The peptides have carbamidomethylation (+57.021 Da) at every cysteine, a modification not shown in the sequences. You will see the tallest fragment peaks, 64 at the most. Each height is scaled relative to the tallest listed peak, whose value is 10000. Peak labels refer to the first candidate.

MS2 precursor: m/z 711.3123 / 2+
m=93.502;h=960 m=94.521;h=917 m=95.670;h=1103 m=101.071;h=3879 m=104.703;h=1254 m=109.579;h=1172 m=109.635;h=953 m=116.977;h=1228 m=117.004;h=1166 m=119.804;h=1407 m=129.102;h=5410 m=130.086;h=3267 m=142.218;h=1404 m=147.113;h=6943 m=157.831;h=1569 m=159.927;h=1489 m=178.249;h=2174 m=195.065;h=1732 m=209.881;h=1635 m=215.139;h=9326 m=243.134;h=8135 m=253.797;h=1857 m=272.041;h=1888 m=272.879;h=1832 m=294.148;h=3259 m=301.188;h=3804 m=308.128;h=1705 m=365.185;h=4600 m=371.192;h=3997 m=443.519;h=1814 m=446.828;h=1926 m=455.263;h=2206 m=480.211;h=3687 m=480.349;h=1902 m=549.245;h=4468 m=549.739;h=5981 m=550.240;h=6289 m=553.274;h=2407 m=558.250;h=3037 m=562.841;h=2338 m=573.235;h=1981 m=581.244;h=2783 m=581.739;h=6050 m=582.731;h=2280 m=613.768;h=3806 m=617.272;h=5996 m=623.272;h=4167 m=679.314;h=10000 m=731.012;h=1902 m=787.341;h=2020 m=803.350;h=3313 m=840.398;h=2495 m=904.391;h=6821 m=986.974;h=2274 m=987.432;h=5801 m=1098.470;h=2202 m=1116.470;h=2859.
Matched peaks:
ion	m/z
y1+	147.113
y2+	294.148
y3+	365.185
y4+	480.211
y5+	617.272
y6+	803.350
y7+	904.391
b2+	243.134
b3+	371.192
y1-H2O+	129.102
y1-NH3+	130.086
y3-CH4SO+	301.188
y5-CH4SO+	553.274
y7-CH4SO+	840.398
y8-CH4SO+	987.432
y9-H2O++	581.244
y9-NH3++	581.739
b6-H2O+	787.341
a2+	215.139
prec-CH4SO++	679.314
Imm-Q	101.071
Likeliest peptide: LEQM[Oxidation]TWHDAM[Oxidation]K
P(correct): 99%
PTMs: oxidation on M4 and oxidation on M10
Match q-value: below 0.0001
Neutral mass: 1420.610 Da

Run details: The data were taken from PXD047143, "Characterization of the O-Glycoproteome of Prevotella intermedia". Derived from Prevotella intermedia ATCC 25611 = DSM 20706. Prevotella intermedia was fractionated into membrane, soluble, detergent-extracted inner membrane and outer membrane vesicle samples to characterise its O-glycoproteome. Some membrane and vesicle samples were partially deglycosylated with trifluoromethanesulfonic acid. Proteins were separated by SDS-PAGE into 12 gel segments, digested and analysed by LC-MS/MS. Conditions of this sample: strain: ATCC 25611. The proteins underwent trypsin digestion. Measured on Orbitrap Fusion Lumos.